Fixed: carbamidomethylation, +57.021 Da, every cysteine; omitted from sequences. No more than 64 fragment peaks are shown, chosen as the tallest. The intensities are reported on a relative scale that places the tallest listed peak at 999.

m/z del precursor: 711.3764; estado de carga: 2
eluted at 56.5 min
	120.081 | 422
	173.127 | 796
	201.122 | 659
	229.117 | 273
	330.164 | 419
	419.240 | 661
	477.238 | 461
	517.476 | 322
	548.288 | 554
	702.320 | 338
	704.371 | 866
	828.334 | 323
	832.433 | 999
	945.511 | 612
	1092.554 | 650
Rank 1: SLEFLQGVEPFR [confident]
Modifications: none
Precursor error: +2.2 ppm
Explained intensity: 80%
Backbone bonds with an ion: 7 of 11
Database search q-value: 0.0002
Source protein: tRNA endonuclease vms-1 (vms-1, P34511)
Location: 7-18
Taxon: Caenorhabditis elegans
Observed mass: 1420.738 Da
Order not shown by the fragments: S1-L2, G7-V8, P10-R12
Labelled peaks:
120.08	imm(F)
173.13	a2+
201.12	b2+
229.12	int VE
330.16	b3+
419.24	y3+
477.24	b4+
548.29	y4+
704.37	y6+
832.43	y7+
945.51	y8+

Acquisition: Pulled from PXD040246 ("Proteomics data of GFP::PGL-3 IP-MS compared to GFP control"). The sample was obtained from Caenorhabditis elegans. Sample details: material: embryos; treatment: heat stress (26 °C); extract: GFP-Trap immunoprecipitation. Digestion enzyme: trypsin. Spectra were acquired by HCD fragmentation; the instrument was Orbitrap Exploris 480.